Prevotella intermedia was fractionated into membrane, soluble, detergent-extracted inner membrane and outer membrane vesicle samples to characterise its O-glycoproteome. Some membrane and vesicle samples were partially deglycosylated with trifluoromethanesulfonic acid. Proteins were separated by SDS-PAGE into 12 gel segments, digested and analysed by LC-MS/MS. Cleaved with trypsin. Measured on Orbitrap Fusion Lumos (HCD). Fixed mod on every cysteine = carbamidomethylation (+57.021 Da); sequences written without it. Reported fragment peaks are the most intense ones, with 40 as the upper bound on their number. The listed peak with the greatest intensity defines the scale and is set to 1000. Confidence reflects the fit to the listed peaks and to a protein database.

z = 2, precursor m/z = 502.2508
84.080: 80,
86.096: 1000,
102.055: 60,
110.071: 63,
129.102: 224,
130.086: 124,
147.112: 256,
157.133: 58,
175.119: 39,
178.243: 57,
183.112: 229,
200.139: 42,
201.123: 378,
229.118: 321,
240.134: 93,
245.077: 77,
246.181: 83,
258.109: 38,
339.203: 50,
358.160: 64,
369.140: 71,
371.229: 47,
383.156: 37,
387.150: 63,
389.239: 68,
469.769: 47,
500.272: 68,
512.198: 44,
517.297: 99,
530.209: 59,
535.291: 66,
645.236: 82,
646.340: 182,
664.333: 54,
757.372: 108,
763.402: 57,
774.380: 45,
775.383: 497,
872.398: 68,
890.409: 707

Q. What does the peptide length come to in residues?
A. 8 residues.

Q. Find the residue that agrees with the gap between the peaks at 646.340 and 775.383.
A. The spacing of 129.043 matches glutamate (E), whose residue mass is 129.043.

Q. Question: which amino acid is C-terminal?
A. Lysine, K.

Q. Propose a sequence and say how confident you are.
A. {"LDEEQE[Methyl]VK": "90%"}

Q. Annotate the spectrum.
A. y1+ = 147.112, y2+ = 246.181, y3+ = 389.239, y4+ = 517.297, y5+ = 646.340, y6+ = 775.383, y7+ = 890.409, b2+ = 229.118, b3+ = 358.160, y1-H2O+ = 129.102, y1-NH3+ = 130.086, y3-H2O+ = 371.229, y4-NH3+ = 500.272, y6-H2O+ = 757.372, y7-H2O+ = 872.398, a2+ = 201.123, int. DE = 245.077, int. EQ = 258.109, int. EEQ-H2O = 369.140, int. EEQ = 387.150, int. EEQE[Methyl] = 530.209, K-NH3 immonium = 84.080, L/I immonium = 86.096, E immonium = 102.055

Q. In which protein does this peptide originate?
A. DNA-directed RNA polymerase subunit beta (rpoB, A0A2D3LHQ5), residues 920 to 927.